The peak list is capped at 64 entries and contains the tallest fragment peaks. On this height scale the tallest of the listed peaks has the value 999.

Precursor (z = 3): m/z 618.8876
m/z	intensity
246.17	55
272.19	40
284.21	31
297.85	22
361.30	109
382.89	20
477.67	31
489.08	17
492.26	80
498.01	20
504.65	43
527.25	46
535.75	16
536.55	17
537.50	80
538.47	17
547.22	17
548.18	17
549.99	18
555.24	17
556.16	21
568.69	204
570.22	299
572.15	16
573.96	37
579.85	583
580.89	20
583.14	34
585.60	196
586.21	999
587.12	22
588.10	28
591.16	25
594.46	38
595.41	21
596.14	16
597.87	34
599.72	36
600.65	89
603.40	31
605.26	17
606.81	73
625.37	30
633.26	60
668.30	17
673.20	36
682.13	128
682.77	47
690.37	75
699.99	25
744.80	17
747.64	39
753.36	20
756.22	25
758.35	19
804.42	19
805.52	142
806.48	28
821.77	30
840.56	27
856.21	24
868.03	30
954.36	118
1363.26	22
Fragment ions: 246.17 [y2]; 361.30 [y3]; 492.26 [y4]; 821.77 [y13++]; 682.13 [b11++]; 805.52 [b13++]; 603.40 [y5-H2O]; 600.65 [y10-H2O++]; 568.69 [b10-H3PO4++]; 633.26 [b11-H3PO4++]; 673.20 [b11-H2O++]; 756.22 [b13-H3PO4++]; 586.21 [parent-H3PO4+++]
ID: VIENT(ph)DGS(ph)EEEMDAR
Estimated confidence: high, 90%
Modifications: phosphorylation on T5 and phosphorylation on S8; Molecular formula: C66H109N19O37P2S; Calculated monoisotopic mass: 1853.6428 Da; Intensity explained: 44%; Cleavages seen: 4 of 14; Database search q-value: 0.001; Protein: Myosin-11 (Myh11, O08638); Residues: 1947-1961

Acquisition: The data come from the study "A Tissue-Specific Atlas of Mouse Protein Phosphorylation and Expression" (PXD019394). Sample from Mus musculus. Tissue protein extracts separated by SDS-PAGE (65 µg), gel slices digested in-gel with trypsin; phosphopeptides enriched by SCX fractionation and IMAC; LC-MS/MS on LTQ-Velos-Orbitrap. The sample: run type: fraction series; material: testis; extract: phosphopeptides, SCX-IMAC enrichment; fraction: 2. The enzyme used for digestion was trypsin. Fragmented using CID. The fragment scans are low resolution (about ±0.5 m/z).